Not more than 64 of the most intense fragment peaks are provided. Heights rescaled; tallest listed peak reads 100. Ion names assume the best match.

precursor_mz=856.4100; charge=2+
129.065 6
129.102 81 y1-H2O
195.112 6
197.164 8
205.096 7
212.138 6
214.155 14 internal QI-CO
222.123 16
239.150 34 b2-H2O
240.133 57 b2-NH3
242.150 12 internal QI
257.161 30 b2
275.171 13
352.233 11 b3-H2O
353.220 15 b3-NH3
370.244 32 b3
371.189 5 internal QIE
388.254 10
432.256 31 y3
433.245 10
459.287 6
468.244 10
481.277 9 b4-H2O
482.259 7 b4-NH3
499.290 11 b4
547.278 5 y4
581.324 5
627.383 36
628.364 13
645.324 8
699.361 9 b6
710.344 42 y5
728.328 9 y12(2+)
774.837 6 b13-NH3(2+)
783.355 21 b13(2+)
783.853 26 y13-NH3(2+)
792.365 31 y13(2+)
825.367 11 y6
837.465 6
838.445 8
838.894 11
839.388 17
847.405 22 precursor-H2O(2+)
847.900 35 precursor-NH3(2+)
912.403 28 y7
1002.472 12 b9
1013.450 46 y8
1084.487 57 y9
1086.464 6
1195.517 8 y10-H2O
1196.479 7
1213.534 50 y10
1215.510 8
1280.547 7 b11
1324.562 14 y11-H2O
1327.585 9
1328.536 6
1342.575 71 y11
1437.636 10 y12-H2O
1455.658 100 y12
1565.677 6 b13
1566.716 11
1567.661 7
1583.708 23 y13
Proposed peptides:
* KQIEEATSDYDREK (confident)
PTMs: none
Formula: C71H114N20O29
Theoretical neutral mass: 1710.8061 Da
Matched intensity: 80%
Cleavages seen: 12 of 13
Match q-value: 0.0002
Measured neutral mass: 1710.805 Da

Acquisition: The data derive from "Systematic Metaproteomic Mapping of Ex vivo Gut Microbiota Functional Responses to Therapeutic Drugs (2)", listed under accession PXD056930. Sample details: organism: human gut metagenome; material: feces (ex vivo cultured gut microbiota). The digest was prepared with trypsin. Mass spectrometer Orbitrap Exploris 480, fragmentation HCD.